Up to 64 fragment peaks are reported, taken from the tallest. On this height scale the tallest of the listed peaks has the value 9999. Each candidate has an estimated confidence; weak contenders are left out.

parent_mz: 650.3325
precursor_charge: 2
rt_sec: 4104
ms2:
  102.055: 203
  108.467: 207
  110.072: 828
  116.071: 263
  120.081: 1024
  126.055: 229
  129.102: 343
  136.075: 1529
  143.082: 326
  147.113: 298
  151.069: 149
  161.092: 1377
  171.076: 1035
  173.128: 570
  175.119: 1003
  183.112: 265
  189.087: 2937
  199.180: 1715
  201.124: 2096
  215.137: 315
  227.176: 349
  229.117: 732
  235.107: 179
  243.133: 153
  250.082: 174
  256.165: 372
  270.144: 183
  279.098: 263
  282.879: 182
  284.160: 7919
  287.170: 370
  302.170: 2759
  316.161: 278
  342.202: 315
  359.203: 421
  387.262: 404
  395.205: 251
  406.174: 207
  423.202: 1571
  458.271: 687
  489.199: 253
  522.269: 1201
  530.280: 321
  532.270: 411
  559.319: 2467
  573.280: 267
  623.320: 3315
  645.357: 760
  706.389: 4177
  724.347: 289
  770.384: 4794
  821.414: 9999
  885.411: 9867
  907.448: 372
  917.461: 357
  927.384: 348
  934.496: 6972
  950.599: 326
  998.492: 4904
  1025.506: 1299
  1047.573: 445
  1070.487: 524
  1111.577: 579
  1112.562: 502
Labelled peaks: y_1+ = 175.119; y_3+ = 423.202; y_4+ = 522.269; y_5+ = 623.320; y_6+ = 770.384; y_7+ = 885.411; y_8+ = 998.492; y_9+ = 1111.577; b_2+ = 189.087; b_3+ = 302.170; b_5+ = 530.280; y_3-CH4SO+ = 359.203; y_3-NH3+ = 406.174; y_4-CH4SO+ = 458.271; y_5-CH4SO+ = 559.319; y_6-CH4SO+ = 706.389; y_7-CH4SO+ = 821.414; y_8-CH4SO+ = 934.496; y_9-CH4SO+ = 1047.573; b_2-H2O+ = 171.076; b_3-H2O+ = 284.160; a_2+ = 161.092; internal-SI-CO = 173.128; internal-SI-H2O = 183.112; internal-II-CO = 199.180; internal-SI = 201.124; internal-II = 227.176; internal-ID = 229.117; internal-IID = 342.202; imm F = 120.081
Sequence: TSIIDFTVTM[+15.9949]R
How sure: 0.99
Monoisotopic mass: 1298.6540 Da; Cleavages seen: 8 of 10; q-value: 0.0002; Order taken from the database: T1-S2, T9-M10

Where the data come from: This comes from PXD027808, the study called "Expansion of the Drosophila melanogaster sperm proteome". Organism(s): Drosophila melanogaster. Conditions of this sample: strain: w1118; material: sperm from seminal vesicles; time: 7 days old; medium: cornmeal medium. Protease used: trypsin. The mass spectrometer used for acquisition was Q Exactive.